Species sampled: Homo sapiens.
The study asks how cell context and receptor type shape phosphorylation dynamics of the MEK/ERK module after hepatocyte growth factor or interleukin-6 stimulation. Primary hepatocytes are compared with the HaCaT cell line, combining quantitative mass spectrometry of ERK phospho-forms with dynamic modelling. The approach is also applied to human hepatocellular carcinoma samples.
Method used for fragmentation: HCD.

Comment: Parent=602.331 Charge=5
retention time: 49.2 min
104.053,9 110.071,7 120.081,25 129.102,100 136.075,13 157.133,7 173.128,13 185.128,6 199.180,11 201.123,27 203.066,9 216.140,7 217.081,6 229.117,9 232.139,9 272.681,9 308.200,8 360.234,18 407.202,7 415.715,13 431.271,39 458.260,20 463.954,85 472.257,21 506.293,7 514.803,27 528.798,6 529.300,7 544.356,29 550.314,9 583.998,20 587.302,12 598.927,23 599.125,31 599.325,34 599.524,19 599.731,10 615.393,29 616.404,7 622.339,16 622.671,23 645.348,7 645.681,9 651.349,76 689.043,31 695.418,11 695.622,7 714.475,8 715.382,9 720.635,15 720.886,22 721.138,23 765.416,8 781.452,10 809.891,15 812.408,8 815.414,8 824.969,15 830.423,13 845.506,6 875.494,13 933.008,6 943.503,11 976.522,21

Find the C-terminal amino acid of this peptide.
R (arginine).

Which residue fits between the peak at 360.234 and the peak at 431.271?
With a residue mass of 71.037, alanine (A) matches the gap of 71.037.

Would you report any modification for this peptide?
The answer is no.

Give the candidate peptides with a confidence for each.
KTDLEKDIISDTSGDFRKLMVALAKGR (almost certain, 99%)

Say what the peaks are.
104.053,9 [imm(M)] 110.071,7 [unknown] 120.081,25 [imm(F)] 129.102,100 [unknown] 136.075,13 [unknown] 157.133,7 [int. AL-28] 173.128,13 [int. IS-28] 185.128,6 [int. AL] 199.180,11 [unknown] 201.123,27 [int. IS] 203.066,9 [int. SD] 216.140,7 [y4^2] 217.081,6 [int. TD] 229.117,9 [int. DL] 232.139,9 [y2] 272.681,9 [y5^2] 308.200,8 [y6^2] 360.234,18 [y3] 407.202,7 [b7-17^2] 415.715,13 [b7^2] 431.271,39 [y4] 458.260,20 [b4] 463.954,85 [y12^3] 472.257,21 [b8^2] 506.293,7 [unknown] 514.803,27 [unknown] 528.798,6 [b9^2] 529.300,7 [b9^2 13C] 544.356,29 [y5] 550.314,9 [y15^3] 583.998,20 [y16^3] 587.302,12 [b5] 598.927,23 [prec-17^5] 599.125,31 [prec-17^5 13C] 599.325,34 [prec-17^5 13C2] 599.524,19 [prec-17^5 13C3] 599.731,10 [unknown] 615.393,29 [y6] 616.404,7 [unknown] 622.339,16 [y17^3] 622.671,23 [y17^3 13C] 645.348,7 [unknown] 645.681,9 [unknown] 651.349,76 [y18^3] 689.043,31 [y19^3] 695.418,11 [unknown] 695.622,7 [unknown] 714.475,8 [unknown] 715.382,9 [unknown] 720.635,15 [unknown] 720.886,22 [unknown] 721.138,23 [unknown] 765.416,8 [unknown] 781.452,10 [y14^2] 809.891,15 [b15^2] 812.408,8 [b7-18] 815.414,8 [unknown] 824.969,15 [y15^2] 830.423,13 [b7] 845.506,6 [y8] 875.494,13 [y16^2] 933.008,6 [y17^2] 943.503,11 [b8] 976.522,21 [y18^2]